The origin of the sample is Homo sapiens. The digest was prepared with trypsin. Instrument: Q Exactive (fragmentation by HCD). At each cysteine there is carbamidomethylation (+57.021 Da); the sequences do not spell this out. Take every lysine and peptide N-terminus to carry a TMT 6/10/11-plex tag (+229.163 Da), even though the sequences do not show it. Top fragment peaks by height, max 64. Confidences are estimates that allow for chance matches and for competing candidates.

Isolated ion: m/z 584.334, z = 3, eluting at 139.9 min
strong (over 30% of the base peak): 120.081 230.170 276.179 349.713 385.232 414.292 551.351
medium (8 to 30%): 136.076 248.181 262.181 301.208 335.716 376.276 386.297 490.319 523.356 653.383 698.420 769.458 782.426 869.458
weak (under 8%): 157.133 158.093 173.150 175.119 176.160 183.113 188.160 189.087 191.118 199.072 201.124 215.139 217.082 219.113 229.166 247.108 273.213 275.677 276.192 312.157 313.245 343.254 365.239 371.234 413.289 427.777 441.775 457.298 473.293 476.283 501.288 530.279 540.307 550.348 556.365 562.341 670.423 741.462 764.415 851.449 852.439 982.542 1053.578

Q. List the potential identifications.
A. ALHFAISEYNK [very strong]

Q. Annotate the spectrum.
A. 376.276 [y1], 490.319 [y2], 653.383 [y3], 782.426 [y4], 869.458 [y5], 982.542 [y6], 1053.578 [y7], 301.208 [b1], 414.292 [b2], 551.351 [b3], 276.179 [b3^2+], 698.420 [b4], 349.713 [b4^2+], 769.458 [b5], 385.232 [b5^2+], 441.775 [b6^2+], 473.293 [y2-NH3], 764.415 [y4-H2O], 851.449 [y5-H2O], 852.439 [y5-NH3], 476.283 [b7-H2O^2+], 273.213 [a1], 386.297 [a2], 523.356 [a3], 670.423 [a4], 741.462 [a5], 183.113 [IS-H2O internal], 189.087 [SE-CO internal], 191.118 [FA-CO internal], 199.072 [SE-H2O internal], 201.124 [IS internal], 217.082 [SE internal], 219.113 [FA internal], 120.081 [Imm-F], 136.076 [Imm-Y], 230.170 [intact tag]

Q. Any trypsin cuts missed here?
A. Zero.

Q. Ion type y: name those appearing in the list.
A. y1, y2, y3, y4, y5, y6 and y7.